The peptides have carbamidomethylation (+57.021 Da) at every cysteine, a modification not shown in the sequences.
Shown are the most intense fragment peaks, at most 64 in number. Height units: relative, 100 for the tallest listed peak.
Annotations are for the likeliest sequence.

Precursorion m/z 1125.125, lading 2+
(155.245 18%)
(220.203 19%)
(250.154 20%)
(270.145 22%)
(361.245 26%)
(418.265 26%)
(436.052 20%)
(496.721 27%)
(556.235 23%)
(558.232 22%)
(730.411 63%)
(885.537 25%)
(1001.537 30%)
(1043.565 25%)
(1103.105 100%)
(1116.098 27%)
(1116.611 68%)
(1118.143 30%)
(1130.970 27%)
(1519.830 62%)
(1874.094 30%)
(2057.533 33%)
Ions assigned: y3 361.245; y4 418.265; y7 730.411; b3 270.145; b14 1519.830; precursor-NH3^2 1116.611
Assignment: TPALSPQRPLTTQQPQSGTLK (60%)

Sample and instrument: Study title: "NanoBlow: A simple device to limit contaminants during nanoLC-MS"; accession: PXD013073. Organism: Mus musculus. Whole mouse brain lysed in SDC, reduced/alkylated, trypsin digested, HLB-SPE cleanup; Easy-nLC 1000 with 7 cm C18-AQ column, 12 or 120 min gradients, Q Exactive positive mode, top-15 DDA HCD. Sample details: material: brain tryptic digest; dose: 100 ng peptide injected. The proteins underwent trypsin digestion. Peptides were fragmented with HCD and the spectra were recorded on Q Exactive.